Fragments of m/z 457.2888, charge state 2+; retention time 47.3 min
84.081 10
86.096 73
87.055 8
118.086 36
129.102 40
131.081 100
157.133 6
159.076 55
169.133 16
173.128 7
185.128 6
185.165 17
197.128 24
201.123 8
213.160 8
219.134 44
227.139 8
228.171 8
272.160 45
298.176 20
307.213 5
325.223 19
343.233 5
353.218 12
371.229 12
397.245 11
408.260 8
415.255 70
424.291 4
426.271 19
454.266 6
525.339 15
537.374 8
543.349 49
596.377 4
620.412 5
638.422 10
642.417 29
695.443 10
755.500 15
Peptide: SALVKPVTV
How sure: 99%
Modified residues: none
Calculated monoisotopic mass: 912.5644 Da
Matched intensity: 88%
Bond coverage: 7 of 8
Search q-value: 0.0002
Specificity: one end was not made by the enzyme
Peak annotations: Imm-K-NH3 (84.08), Imm-L/I (86.10), y1+ (118.09), a2+ (131.08), internal-AL-CO (157.13), b2+ (159.08), internal-PV-CO (169.13), internal-AL (185.13), internal-LV-CO (185.17), internal-PV (197.13), y2-H2O+ (201.12), internal-LV (213.16), y2+ (219.13), internal-VK (228.17), b3+ (272.16), internal-PVT (298.18), internal-VKP (325.22), a4+ (343.23), b4-H2O+ (353.22), b4+ (371.23), y4-H2O+ (397.25), y4+ (415.26), internal-VKPV (424.29), internal-KPVT (426.27), y5-H2O+ (525.34), y5+ (543.35), b6+ (596.38), y6+ (642.42), b7+ (695.44), y7+ (755.50)

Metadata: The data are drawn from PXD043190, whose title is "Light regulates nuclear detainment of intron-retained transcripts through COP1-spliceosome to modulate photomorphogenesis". Species: Arabidopsis thaliana. The sample: genotype: DCS2 overexpression (YFP tag); treatment: immunoprecipitation bait DCS2 (YFP tag). The protease here was trypsin. Peptides were fragmented with HCD and the spectra were recorded on Orbitrap Fusion.